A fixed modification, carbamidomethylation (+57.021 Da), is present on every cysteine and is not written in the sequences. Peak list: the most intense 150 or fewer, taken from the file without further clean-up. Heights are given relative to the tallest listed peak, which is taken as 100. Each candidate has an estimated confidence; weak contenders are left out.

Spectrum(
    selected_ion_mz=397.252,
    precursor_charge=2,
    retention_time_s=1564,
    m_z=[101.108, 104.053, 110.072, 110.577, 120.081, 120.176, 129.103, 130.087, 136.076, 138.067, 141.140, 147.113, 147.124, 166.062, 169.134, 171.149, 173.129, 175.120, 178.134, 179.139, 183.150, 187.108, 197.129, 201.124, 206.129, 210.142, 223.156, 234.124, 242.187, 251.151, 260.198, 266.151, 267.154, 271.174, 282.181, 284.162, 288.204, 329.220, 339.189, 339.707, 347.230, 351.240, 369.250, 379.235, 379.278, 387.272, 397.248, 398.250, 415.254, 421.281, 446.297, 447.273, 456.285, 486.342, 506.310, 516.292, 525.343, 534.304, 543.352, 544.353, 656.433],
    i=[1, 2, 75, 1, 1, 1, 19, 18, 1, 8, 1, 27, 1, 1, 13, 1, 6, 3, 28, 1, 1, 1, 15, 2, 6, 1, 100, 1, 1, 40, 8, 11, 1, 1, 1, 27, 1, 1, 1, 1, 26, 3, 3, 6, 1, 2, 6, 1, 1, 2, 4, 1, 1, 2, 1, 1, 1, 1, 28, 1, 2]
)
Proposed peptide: HIPVSLK
Probability correct: 99%
Modifications: none | Molecular formula: C37H64N10O9 | Monoisotopic mass: 792.4858 Da | Matched intensity: 84% | Measured neutral mass: 792.489 Da
Explained peaks: K immonium = 101.108; H immonium = 110.072; y1-H2O = 129.103; y1-NH3 = 130.087; y1 = 147.113; internal-PV-CO = 169.134; internal-SL-CO = 173.129; internal-VS = 187.108; internal-PV = 197.129; internal-SL = 201.124; a2 = 223.156; y2-H2O = 242.187; b2 = 251.151; y2 = 260.198; internal-PVS-H2O = 266.151; internal-PVS-H2O iso1 = 267.154; internal-PVS = 284.162; y3-H2O = 329.220; y3 = 347.230; precursor++ = 397.248; y4 = 446.297; b4 = 447.273; a5 = 506.310; b5-H2O = 516.292; y5-H2O = 525.343; b5 = 534.304; y5 = 543.352; y5 iso1 = 544.353; y6 = 656.433

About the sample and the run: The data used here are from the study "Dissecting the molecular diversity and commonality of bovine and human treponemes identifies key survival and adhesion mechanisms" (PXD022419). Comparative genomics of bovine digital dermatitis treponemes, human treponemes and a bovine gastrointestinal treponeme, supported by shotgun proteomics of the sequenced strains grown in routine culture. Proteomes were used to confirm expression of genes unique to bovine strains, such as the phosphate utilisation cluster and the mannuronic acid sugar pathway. Conditions of this sample: material: cell pellet. Cleaved with trypsin. The experiment used Q Exactive as its mass spectrometer.